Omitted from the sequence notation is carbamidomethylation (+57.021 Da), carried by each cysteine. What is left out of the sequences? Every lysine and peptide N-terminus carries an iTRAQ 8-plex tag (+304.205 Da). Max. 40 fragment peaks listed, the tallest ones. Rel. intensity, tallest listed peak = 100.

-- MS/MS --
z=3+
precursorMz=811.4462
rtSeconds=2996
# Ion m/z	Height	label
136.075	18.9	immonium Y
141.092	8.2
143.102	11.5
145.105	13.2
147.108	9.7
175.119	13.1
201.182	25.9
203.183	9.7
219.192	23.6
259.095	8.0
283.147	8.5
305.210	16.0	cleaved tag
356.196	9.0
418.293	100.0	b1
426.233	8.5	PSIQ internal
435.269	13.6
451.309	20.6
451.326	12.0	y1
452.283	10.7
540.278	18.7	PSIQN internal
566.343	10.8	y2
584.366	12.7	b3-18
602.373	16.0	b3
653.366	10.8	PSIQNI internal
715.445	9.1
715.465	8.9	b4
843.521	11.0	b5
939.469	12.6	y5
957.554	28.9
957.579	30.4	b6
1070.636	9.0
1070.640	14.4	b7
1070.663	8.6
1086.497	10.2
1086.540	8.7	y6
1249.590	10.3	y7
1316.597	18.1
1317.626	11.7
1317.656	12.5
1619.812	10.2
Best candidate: LPSIQNIIYFEDEDK (0.99)
Molecular formula: C97[13C]14H174N24[15N]2O34 | Calculated mass: 2431.3096 Da | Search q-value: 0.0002 | Measured neutral mass: 2431.317 Da | Residues the ladder does not order: P2-S3, E11-E13

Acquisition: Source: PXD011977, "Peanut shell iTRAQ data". Organism of origin: Arachis hypogaea. Sample conditions: run type: fraction series; material: shell; extract: high-pH reversed-phase peptide fraction; itraq channels: mixed treatment conditions. Proteins were proteolysed with trypsin. Acquisition instrument: TripleTOF 5600.